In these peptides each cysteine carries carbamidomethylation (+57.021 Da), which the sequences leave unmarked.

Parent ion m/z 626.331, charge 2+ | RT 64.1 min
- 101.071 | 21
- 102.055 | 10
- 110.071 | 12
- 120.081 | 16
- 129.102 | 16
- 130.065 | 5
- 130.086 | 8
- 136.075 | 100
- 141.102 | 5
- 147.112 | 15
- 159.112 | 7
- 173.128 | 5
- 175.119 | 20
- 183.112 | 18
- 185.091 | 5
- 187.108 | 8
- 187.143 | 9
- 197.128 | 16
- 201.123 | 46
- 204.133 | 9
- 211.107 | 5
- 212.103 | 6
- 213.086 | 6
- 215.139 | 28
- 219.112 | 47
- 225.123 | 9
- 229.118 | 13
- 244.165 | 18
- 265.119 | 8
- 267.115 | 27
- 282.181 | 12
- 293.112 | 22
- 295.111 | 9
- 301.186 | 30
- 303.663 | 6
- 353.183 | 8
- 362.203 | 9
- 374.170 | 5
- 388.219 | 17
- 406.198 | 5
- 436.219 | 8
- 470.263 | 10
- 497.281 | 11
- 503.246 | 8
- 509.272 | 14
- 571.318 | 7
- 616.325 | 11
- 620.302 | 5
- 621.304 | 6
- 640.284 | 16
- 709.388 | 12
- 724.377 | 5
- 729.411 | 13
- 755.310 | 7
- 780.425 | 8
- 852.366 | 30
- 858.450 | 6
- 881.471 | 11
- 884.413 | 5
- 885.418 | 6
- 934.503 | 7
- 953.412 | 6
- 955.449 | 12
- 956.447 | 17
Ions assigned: 147.11: y1, 362.20: y4, 509.27: y5, 709.39: y7, 780.43: y8, 881.47: y9, 129.10: y1-H2O, 130.09: y1-NH3, 201.12: y2-NH3, 225.12: b2-H2O, 353.18: b3-H2O, 102.06: a1, 215.14: a2, 101.07: Imm-Q, 120.08: Imm-F
Match: ELQTASIFGSAK (99%)
Molecular formula: C55H90N14O19 | Intensity explained: 26% | Bond coverage: 6 of 11 | Taxon: Homo sapiens | Order not fixed by the main ion series: E1-Q3, S6-I7, G9-A11
Probable second peptide in the scan: VSLTPDFSACR (2+), giving 175.12: y1, 187.11: b2, 640.28: y5, 755.31: y6, 852.37: y7, 953.41: y8

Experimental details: Species listed for the study: Caenorhabditis elegans and Homo sapiens. Digested with trypsin. For these measurements the instrument was Q Exactive HF and fragmentation was done by HCD.